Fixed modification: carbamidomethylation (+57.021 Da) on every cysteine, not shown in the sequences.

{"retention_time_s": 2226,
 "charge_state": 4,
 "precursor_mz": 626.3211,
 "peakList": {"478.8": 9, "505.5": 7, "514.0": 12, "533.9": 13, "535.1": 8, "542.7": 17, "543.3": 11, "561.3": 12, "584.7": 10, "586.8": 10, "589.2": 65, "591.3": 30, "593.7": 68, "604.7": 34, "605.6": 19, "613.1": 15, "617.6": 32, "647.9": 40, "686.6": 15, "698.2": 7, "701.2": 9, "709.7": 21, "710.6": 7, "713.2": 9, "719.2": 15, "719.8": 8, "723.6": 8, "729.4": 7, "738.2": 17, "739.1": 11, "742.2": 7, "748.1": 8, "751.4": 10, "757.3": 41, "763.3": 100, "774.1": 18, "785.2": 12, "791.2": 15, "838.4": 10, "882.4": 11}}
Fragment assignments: 882.4 y8 | 604.7 y11 2+ | 774.1 y15 2+ | 838.4 y16 2+ | 763.3 y21 3+ | 561.3 b5 | 698.2 b6 | 478.8 b8 2+ | 591.3 b11 2+ | 647.9 b12 2+
Top candidate: SKTEDHEEAGPLPTKVNLAHSEI [0.99]
Error: +6.2 ppm
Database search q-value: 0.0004
From protein: Transmembrane protein 59 (TMEM59, Q9BXS4)
Residues: 301-323
Neutral mass: 2501.255 Da

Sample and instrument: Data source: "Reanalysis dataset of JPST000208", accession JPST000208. Origin (species): Homo sapiens. Sample details: material: cultured cells; health: colorectal cancer; mixed cell lines: SW480 (non-metastatic) and SW620 (metastatic). Protease used: trypsin. Recorded on LTQ Orbitrap Velos. The fragment scans are low resolution (about ±0.5 m/z).